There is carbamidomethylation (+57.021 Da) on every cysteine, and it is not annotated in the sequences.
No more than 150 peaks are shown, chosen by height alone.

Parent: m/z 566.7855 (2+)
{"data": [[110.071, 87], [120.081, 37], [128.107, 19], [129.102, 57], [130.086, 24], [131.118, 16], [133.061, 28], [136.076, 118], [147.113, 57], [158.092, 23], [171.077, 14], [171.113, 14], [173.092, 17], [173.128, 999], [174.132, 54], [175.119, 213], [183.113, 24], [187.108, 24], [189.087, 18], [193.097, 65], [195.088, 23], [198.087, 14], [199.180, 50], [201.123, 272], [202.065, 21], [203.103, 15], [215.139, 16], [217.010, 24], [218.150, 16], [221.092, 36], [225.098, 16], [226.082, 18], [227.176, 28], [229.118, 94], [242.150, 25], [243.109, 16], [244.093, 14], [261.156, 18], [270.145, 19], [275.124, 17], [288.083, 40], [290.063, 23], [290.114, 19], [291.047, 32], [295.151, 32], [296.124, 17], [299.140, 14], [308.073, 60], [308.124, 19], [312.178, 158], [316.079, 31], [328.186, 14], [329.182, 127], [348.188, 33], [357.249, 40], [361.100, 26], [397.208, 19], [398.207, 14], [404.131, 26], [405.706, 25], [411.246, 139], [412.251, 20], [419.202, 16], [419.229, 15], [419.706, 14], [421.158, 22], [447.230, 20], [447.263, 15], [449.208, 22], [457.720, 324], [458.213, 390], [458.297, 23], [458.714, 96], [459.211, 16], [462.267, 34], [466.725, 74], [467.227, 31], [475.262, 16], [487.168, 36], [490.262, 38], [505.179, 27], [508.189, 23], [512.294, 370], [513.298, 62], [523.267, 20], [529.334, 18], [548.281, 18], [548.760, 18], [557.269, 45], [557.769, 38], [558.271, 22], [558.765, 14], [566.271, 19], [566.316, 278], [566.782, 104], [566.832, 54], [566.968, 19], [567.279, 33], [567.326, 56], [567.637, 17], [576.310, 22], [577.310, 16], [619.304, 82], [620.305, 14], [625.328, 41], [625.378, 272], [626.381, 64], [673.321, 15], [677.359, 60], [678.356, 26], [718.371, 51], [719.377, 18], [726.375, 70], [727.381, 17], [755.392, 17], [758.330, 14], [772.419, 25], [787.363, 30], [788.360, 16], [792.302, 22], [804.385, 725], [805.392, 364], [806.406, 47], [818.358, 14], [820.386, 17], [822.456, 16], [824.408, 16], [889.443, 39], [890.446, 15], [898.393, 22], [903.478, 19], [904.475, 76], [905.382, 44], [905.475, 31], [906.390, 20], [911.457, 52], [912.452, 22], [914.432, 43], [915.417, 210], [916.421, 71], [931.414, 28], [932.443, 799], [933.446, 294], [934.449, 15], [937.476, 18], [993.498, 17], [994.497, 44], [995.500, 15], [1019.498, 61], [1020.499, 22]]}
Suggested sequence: TVCNEATPIK 0.99
Modifications: only the fixed ones; Elemental formula: C47H81N13O17S; Backbone bonds with an ion: 6 of 9; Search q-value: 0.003; Protein's organism: Mus musculus; Precursor neutral mass: 1131.556 Da
Explained peaks: y1 147.11, y3 357.25, y4 458.30, y5 529.33, y7 772.42, y8 932.44, y8 2+ 466.73, b2 201.12, y1-H2O 129.10, y1-NH3 130.09, y7-NH3 755.39, y8-H2O 914.43, y8-NH3 915.42, y8-H2O 2+ 457.72, y8-NH3 2+ 458.21, b2-H2O 183.11, a2 173.13, precursor 2+ 566.78, AT internal 173.09, NE-H2O internal 226.08, NE internal 244.09, ATP internal 270.15, a2 M+1 174.13, y8-NH3 2+ M+1 458.71, y8-NH3 2+ M+2 459.21, y8 2+ M+1 467.23, precursor 2+ M+1 567.28, y8-NH3 M+1 916.42, y8 M+1 933.45, y8 M+2 934.45

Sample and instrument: Source species: Mus musculus. Sample conditions: strain: Min6; material: pancreatic beta cell line cells; treatment: anti-Flag pull-down; extract: Flag immunoprecipitation eluate. Digestion protease: trypsin. For these measurements the instrument was Orbitrap Fusion Lumos and fragmentation was done by HCD.